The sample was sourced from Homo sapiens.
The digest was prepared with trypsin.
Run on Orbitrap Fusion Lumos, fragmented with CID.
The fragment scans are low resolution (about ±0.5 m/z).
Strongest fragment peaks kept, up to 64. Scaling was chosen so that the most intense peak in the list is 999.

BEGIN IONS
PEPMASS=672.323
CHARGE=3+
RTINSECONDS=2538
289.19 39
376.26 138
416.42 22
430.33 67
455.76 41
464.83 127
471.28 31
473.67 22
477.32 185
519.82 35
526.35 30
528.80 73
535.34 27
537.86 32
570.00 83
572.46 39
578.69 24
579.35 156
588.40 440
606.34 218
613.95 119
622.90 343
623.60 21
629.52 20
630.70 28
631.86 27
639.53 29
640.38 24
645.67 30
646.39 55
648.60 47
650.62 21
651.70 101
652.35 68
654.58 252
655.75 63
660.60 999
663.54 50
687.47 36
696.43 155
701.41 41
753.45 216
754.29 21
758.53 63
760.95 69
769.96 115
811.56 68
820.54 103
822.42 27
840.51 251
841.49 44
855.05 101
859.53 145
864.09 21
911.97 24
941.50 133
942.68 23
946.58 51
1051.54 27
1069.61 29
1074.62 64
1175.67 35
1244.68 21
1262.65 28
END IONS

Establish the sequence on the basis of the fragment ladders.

Precursor (3+) at m/z 672.323: neutral mass 2013.947 Da.

y series, read from the C-terminus, starting from water plus a proton (19.018):
y2 289.19: +270.17 = a gap that fits N + R (order open)
y3 376.26: +87.07 = S
y4 477.32: +101.06 = T
y5 606.34: +129.02 = E
y6 753.45: +147.11 = F
y7 840.51: +87.06 = S
y8 941.50: +100.99 = T
y9 1069.61: +128.11 = Q
From: last y ion; to: whole peptide (MH+); difference: 945.34 = a gap, not read here

Starting from a proton (1.007), the b series reads from the N-terminus:
b 572.46: +571.45 = a gap that fits R + W, after taking off the terminal +229.16 (order open)
b 701.41: +128.95 = E
b 758.53: +57.12 = G
b 859.53: +101.00 = T
b 946.58: +87.05 = S
b 1074.62: +128.04 = Q
b 1175.67: +101.05 = T
b 1262.65: +86.98 = S

The steps fix {571.45}EGTSQTSFETS{270.17}, where a mass stands for residues that they leave open.

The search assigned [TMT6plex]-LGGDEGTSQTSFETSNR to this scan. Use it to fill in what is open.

[TMT6plex]-LGGD weighs 571.317, for the gap of 571.45.
NR weighs 270.144, for the gap of 270.17.
Whole peptide: calculated 2013.944 Da, measured 2013.947.

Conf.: confident
Peak identities: 289.19 -> y2; 376.26 -> y3; 477.32 -> y4; 606.34 -> y5; 753.45 -> y6; 840.51 -> y7; 941.50 -> y8; 471.28 -> y8(2+); 1069.61 -> y9; 535.34 -> y9(2+); 629.52 -> y11(2+); 572.46 -> b4; 701.41 -> b5; 758.53 -> b6; 859.53 -> b7; 946.58 -> b8; 1074.62 -> b9; 537.86 -> b9(2+); 1175.67 -> b10; 588.40 -> b10(2+); 1262.65 -> b11; 769.96 -> b13(2+); 820.54 -> b14(2+); 864.09 -> b15(2+); 822.42 -> y7-H2O; 1051.54 -> y9-H2O; 570.00 -> y10-H2O(2+); 464.83 -> b8-H2O(2+); 528.80 -> b9-H2O(2+); 1244.68 -> b11-H2O; 622.90 -> b11-H2O(2+); 696.43 -> b12-H2O(2+); 760.95 -> b13-H2O(2+); 855.05 -> b15-H2O(2+); 911.97 -> b16-H2O(2+); 754.29 -> y6 iso1; 942.68 -> y8 iso1